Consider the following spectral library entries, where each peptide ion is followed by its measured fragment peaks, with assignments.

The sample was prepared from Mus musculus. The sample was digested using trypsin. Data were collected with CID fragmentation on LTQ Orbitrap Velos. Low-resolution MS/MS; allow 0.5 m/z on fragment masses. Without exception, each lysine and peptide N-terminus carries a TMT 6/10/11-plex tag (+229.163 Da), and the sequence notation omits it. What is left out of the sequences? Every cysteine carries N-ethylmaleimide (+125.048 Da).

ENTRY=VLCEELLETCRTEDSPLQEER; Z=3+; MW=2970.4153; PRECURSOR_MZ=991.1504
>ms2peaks
- (646.9 43)
- (682.0 99) (y16+++)
- (717.5 86)
- (771.5 46)
- (772.5 60)
- (837.4 50)
- (838.5 39)
- (841.4 47)
- (844.8 39)
- (845.4 30)
- (858.4 555) (y7+)
- (859.4 202) (y7+ isotope)
- (860.3 37)
- (872.9 119)
- (885.7 58)
- (908.4 38)
- (928.4 60) (b5+)
- (929.4 40) (b5+ isotope)
- (938.5 133)
- (944.3 36)
- (954.3 40)
- (959.7 41)
- (964.7 32)
- (966.6 30)
- (969.8 59)
- (970.9 34)
- (973.6 48) (y8+)
- (1023.3 59)
- (1035.6 73)
- (1036.9 36)
- (1041.6 79) (b6+)
- (1042.5 30) (b6+ isotope)
- (1049.0 31)
- (1057.8 1000) (b14++)
- (1058.5 256)
- (1059.4 46)
- (1065.9 29)
- (1069.9 32)
- (1079.0 42)
- (1087.4 66)
- (1092.5 59)
- (1093.9 34)
- (1101.6 87)
- (1152.2 54)
- (1158.1 31)
- (1203.6 40) (y10+)
- (1206.6 42)
- (1215.5 31)
- (1266.0 78)
- (1270.8 59)
- (1283.5 57) (b8+)
- (1284.7 58) (b8+ isotope)
- (1321.9 51)
- (1322.7 121)
- (1335.1 180) (b19++)
- (1363.6 29)
- (1390.6 29)
- (1399.5 154) (b20++)
- (1400.3 62)
- (1407.8 68)
- (1408.6 63)
- (1409.3 32)
- (1433.7 60)
- (1434.8 165)
Confidence in the match: very high